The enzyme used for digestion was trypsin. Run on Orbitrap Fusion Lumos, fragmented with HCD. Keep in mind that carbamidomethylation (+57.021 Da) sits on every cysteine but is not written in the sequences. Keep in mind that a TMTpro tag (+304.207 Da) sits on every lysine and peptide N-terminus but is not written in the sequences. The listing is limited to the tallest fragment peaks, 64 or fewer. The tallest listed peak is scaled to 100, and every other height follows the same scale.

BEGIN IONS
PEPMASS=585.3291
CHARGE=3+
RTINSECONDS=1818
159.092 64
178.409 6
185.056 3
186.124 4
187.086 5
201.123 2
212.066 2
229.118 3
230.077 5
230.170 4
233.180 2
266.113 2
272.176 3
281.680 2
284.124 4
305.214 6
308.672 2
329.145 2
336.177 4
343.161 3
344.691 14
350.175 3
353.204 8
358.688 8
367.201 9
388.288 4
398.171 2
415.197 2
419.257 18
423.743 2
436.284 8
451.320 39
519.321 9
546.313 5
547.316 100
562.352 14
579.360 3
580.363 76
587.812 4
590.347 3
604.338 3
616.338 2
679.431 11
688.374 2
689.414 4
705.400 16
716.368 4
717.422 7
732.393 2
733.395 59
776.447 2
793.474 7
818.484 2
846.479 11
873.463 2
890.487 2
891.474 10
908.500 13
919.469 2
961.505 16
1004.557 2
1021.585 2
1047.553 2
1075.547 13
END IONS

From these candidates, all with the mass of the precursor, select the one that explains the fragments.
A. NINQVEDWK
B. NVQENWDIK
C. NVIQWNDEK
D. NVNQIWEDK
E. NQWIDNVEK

It's E: NQWIDNVEK. Ion types: b and y; matched: 2 for A, 4 for B, 3 for C, 2 for D and 13 for E.

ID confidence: secure, 99%
Assignments: [(451.320, "y1"), (580.363, "y2"), (679.431, "y3"), (793.474, "y4"), (908.500, "y5"), (1021.585, "y6"), (604.338, "y7²⁺"), (419.257, "b1"), (547.316, "b2"), (733.395, "b3"), (846.479, "b4"), (961.505, "b5"), (1075.547, "b6"), (562.352, "y2-H2O"), (281.680, "y2-H2O²⁺"), (776.447, "y4-NH3"), (890.487, "y5-H2O"), (891.474, "y5-NH3"), (1004.557, "y6-NH3"), (716.368, "b3-NH3"), (519.321, "a2"), (705.400, "a3"), (818.484, "a4"), (1047.553, "a6"), (201.123, "internal-ID-CO"), (229.118, "internal-ID"), (230.077, "internal-DN"), (329.145, "internal-DNV"), (343.161, "internal-IDN"), (415.197, "internal-WID"), (159.092, "imm(W)"), (305.214, "whole tag")]